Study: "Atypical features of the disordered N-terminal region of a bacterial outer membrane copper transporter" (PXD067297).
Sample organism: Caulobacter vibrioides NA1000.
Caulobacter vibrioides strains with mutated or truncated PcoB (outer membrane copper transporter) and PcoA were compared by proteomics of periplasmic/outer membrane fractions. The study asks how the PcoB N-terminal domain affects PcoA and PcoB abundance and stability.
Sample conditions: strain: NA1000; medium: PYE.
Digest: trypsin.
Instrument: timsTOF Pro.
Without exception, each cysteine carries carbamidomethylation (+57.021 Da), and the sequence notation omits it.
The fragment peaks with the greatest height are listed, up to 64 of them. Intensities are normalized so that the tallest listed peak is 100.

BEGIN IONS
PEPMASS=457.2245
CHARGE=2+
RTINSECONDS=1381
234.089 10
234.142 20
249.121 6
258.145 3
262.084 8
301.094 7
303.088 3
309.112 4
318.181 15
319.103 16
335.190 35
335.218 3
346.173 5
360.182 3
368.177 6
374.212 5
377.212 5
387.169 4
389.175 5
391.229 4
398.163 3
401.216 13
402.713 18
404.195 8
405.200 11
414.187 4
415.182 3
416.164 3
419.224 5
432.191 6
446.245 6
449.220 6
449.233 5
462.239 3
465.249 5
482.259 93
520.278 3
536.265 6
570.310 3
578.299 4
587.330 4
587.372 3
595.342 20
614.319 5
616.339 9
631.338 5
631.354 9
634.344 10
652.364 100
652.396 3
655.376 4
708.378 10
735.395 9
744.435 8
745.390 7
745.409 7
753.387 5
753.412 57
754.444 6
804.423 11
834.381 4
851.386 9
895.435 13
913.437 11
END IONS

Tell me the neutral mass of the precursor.
Neutral mass = 2 × (m/z − 1.00728) = 912.434 Da.

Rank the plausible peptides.
CTGIFTSK [0.99]

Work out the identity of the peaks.
a2 (234.09), y2 (234.14), internal FT (249.12), b2 (262.08), b3-H2O (301.09), internal GIF (318.18), b3 (319.10), y3 (335.19), y7++ (377.21), a4 (404.20), internal TGIF (419.22), b4 (432.19), y4 (482.26), y5 (595.34), y6-H2O (634.34), y6 (652.36), y7-H2O (735.40), y7 (753.41), prec (913.44)

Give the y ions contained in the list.
y2, y3, y4, y5, y6 and y7.